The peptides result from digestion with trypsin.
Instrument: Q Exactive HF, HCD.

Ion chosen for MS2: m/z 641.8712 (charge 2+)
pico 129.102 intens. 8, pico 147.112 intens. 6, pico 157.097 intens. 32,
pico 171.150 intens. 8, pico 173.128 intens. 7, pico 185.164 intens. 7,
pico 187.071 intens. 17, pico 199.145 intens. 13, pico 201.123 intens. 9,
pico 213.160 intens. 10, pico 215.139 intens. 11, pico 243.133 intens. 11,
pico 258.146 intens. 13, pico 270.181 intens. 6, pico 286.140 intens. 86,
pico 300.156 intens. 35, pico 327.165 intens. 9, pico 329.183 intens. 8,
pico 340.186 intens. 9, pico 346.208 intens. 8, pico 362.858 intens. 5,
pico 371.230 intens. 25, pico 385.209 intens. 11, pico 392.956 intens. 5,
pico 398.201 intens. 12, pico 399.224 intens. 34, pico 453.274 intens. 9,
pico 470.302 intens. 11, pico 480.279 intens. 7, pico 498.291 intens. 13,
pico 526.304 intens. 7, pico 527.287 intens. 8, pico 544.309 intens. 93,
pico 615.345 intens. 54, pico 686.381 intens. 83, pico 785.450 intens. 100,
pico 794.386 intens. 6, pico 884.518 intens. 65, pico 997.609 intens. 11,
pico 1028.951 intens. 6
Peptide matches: {"VGEIVVAAPTQAK": 0.99}
Modified residues: none
Calculated mass: 1281.7293 Da
Bonds covered: 9 of 12
Neutral mass: 1281.728 Da
Stretches of unproven order: V1-G2, P9-T10, Q11-A12
Peak assignments: y(8) (785.450), y(5) (544.309), b(3) (286.140), y(7) (686.381), y(9) (884.518), y(6) (615.345), internal-GEI (300.156), b(4) (399.224), b(2) (157.097), a(4) (371.230), internal-GE (187.071), b(5) (498.291), a(3) (258.146), internal-VV (199.145), internal-APTQ (398.201), internal-EI-28 (215.139), internal-EI (243.133), y(10) (997.609), internal-IV (213.160), internal-PTQ (327.165), y(2)-17 (201.123), a(2) (129.102), y(5)-17 (527.287), y(3)-17 (329.183), y(3) (346.208), internal-VV-28 (171.150), b(5)-18 (480.279), internal-IV-28 (185.164), internal-VVA (270.181), y(1) (147.112)